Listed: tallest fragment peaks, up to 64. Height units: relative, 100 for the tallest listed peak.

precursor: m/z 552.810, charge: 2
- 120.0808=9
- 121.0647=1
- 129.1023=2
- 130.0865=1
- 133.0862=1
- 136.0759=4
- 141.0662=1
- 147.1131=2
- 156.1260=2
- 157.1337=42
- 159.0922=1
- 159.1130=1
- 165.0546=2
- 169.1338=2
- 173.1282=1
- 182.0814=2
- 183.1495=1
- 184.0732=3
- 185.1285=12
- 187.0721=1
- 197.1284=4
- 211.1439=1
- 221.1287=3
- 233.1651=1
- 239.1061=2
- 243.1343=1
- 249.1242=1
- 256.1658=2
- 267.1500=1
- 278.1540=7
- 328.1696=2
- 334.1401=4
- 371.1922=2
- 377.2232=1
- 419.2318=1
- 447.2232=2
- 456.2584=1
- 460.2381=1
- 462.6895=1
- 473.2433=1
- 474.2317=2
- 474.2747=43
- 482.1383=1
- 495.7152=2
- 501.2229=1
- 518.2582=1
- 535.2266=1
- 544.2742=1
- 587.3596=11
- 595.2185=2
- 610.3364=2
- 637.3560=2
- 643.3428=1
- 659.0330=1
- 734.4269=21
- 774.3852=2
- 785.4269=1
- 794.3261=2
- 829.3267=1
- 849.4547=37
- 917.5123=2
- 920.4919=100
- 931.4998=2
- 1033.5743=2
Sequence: ALADFLPVMK (99%)
Modified residues: none | Molecular formula: C52H85N11O13S | Calculated monoisotopic mass: 1103.6049 Da | Backbone bonds with an ion: 9 of 9 | Source protein: Mediator of RNA polymerase II transcription subunit 23 (MED23, Q9ULK4) | Protein's organism: Homo sapiens | Order not shown by the fragments: none
Annotated peaks: 147.1131 is y1+, 278.1540 is y2+, 377.2232 is y3+, 474.2747 is y4+, 587.3596 is y5+, 734.4269 is y6+, 849.4547 is y7+, 920.4919 is y8+, 1033.5743 is y9+, 185.1285 is b2+, 256.1658 is b3+, 371.1922 is b4+, 518.2582 is b5+, 129.1023 is y1-H2O+, 130.0865 is y1-NH3+, 157.1337 is a2+, 169.1338 is internal-PV-CO, 183.1495 is internal-LP-CO, 187.0721 is internal-AD, 197.1284 is internal-PV, 211.1439 is internal-LP, 328.1696 is internal-PVM, 334.1401 is internal-ADF, 447.2232 is internal-LADF, 473.2433 is internal-DFLP, 120.0808 is imm F

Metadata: This sample is of Homo sapiens origin. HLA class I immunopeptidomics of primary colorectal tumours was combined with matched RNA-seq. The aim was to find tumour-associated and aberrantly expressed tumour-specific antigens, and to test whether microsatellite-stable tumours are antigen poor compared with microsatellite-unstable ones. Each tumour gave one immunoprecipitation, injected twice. The sample: material: primary tumor tissue (colon); clinical group: colorectal adenocarcinoma; extract: HLA class I peptides (W6/32 immunoprecipitation). There was no protease digestion in this experiment. Data acquired on Orbitrap Ascend.